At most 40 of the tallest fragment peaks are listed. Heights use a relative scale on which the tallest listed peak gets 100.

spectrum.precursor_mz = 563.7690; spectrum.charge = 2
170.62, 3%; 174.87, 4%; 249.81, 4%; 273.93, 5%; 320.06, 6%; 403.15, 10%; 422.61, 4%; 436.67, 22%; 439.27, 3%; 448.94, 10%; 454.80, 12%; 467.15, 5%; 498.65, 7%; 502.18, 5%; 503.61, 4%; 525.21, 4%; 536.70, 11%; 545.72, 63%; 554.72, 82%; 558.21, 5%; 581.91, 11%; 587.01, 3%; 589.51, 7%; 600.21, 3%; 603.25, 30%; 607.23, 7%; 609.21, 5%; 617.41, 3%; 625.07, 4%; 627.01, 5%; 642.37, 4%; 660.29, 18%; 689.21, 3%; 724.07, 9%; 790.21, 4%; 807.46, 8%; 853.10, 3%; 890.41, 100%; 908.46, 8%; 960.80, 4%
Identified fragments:
- y3 +EVR, 403.15
- y4 +V, 502.18
- y5 +T, 603.25
- y6 +G, 660.29
- y7 +F, 807.46
- y8 +T, 908.46
- y8²⁺, 454.80
- b3 +MST, 320.06
- b4 +F, 467.15
- b6 +GT, 625.07
- y6-H2O, 642.37
- y8-H2O, 890.41
- b6-H2O, 607.23
- a4, 439.27
- p-H2O²⁺, 554.72
Candidates:
  MSTFGTVEVR | 99%
Elemental formula: C48H79N13O16S
Mass error: -22.5 ppm
Cleavages seen: 6 of 9
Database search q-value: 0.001
Protein match: Flagellin (flaB, K0NJM0)
Protein positions: 326-335
Residues the ladder does not order: M1-S2, E8-R10

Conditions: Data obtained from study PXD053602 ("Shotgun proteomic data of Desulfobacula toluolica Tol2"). The sample comes from Desulfobacula toluolica Tol2. Recorded for this sample: strain: Tol2; material: cells. Proteolysis was carried out with trypsin. The instrument used was Bruker Daltonics amaZon series. Fragment masses are of low resolution, good to about 0.5 m/z.